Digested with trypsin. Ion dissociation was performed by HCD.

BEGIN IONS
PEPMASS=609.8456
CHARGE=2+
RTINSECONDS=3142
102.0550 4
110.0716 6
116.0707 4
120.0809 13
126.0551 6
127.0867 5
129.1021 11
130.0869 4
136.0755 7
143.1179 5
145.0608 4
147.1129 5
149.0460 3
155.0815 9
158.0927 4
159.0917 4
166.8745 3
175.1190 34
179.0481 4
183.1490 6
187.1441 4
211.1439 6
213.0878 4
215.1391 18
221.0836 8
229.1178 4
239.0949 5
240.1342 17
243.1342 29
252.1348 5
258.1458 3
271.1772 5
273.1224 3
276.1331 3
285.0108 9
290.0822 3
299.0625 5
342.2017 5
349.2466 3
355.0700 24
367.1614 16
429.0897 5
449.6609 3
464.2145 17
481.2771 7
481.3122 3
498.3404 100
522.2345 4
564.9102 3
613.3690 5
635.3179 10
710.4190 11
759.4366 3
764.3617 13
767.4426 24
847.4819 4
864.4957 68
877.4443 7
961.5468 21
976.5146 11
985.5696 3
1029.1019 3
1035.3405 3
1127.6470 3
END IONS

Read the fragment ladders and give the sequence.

The precursor has m/z 609.8456 and charge 2+, which gives a neutral mass of 1217.677 Da.

y ions in order from the C-terminus, measured from water plus a proton (19.018):
y1 175.1190: +156.1012 = R
y(n) 498.3404: +323.2214 = a gap of unknown composition
y(n) 613.3690: +115.0286 = D
y(n) 710.4190: +97.0500 = P
y(n) 767.4426: +57.0236 = G
y(n) 864.4957: +97.0531 = P
y(n) 961.5468: +97.0511 = P
Final y -> MH+: 257.14 = a gap that fits E + K, or R + T (order open)

b series, read from the N-terminus, beginning at a proton (1.007):
b(n) 145.0608: +144.0535 = a gap that fits G + S (order open)
b(n) 258.1458: +113.0850 = L/I

What the steps support is (144.0535 Da)LPPGPD(323.2214 Da)R; they leave the rest open. Read L as L or I.

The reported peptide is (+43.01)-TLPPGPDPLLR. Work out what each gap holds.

(+43.01)-T accounts for the 144.0535 gap (calc. 144.053).
PLL accounts for the 323.2214 gap (calc. 323.221).
The peptide's calculated mass is 1217.677 Da.

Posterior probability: 0.99
Marked peaks:
498.3404,y(4)+
864.4957,y(8)+
175.1190,y(1)+
767.4426,y(7)+
961.5468,y(9)+
464.2145,int PPGPD
240.1342,b(2)-H2O+
367.1614,int PGPD
710.4190,y(6)+
155.0815,int PG
481.2771,y(9)++
183.1490,int LP-CO
211.1439,int LP
252.1348,int PPG
271.1772,y(2)-NH3+
127.0867,int PG-CO
613.3690,y(5)+
145.0608,b(1)+
158.0927,y(1)-NH3+
213.0878,int PD
481.3122,y(4)-NH3+
258.1458,b(2)+